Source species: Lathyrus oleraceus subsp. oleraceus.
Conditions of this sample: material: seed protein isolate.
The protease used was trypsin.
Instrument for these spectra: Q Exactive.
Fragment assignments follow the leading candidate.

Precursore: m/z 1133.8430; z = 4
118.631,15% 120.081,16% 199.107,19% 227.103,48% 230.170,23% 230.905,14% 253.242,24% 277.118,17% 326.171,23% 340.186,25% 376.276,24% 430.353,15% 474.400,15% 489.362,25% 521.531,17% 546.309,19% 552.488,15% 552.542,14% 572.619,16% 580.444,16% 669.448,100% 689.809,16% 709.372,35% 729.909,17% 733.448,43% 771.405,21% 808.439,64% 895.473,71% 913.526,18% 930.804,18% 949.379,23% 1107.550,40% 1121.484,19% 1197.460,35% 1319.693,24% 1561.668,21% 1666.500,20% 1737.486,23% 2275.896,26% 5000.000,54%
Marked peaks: y(1) at 376.276; y(2) at 489.362; y(4) at 733.448; b(4) at 546.309; b(5) at 709.372; b(6) at 808.439; b(7) at 895.473; b(9) at 1107.550; b(11) at 1319.693; y(4)-CH4SO at 669.448; internal PDL at 326.171; internal PEL at 340.186; immonium F at 120.081; intact tag at 230.170
Peptide candidates:
#1 [TMT6plex]-AGTSYVSPDLVNVQSFFESVIVPELQSQDVNGYPM[Oxidation]LK[TMT6plex], probability 90%
Modifications: a TMT 6/10/11-plex tag on the N-terminus, oxidation on M35 and a TMT 6/10/11-plex tag on K37; Chemical formula: C199[13C]8H321N45[15N]2O64S; Calculated monoisotopic mass: 4531.3238 Da; Error: +4.2 ppm; Share of listed intensity explained: 49%; From protein: Importin N-terminal domain-containing protein (KIW84_045479, A0A9D4XN97); Species: Pisum sativum; Measured neutral mass: 4531.343 Da